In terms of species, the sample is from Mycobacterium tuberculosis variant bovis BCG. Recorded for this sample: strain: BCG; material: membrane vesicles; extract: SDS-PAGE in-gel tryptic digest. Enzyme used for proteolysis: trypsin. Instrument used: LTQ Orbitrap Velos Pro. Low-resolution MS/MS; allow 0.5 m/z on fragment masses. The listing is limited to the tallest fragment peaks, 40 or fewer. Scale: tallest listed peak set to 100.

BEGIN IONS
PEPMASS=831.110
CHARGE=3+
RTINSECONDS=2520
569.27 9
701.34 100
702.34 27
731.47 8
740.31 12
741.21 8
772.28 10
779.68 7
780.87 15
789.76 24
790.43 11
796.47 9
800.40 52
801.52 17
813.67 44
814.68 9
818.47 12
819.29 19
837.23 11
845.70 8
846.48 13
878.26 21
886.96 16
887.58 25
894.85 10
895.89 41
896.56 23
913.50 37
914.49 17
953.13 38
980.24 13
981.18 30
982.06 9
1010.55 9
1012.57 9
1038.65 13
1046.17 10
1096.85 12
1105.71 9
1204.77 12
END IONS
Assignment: (cam)-ELTADPLVDQVIGAVIVPDQGER (0.30) or E(cam)LTADPLVDQVIGAVIVPDQGER (0.05) or none of these (0.65)
The doubt is over which residue is modified.
Neutral mass: 2490.308 Da
Identified fragments, assuming the first: 569.27 = b5-H2O+; 701.34 = y6+; 702.34 = y6+ isotope; 740.31 = b14++; 800.40 = y7+; 801.52 = y7+ isotope; 846.48 = b16++; 895.89 = b17++; 913.50 = y8+; 914.49 = y8+ isotope; 953.13 = y18++; 1010.55 = y19++; 1012.57 = y9+; 1046.17 = y20++; 1096.85 = y21++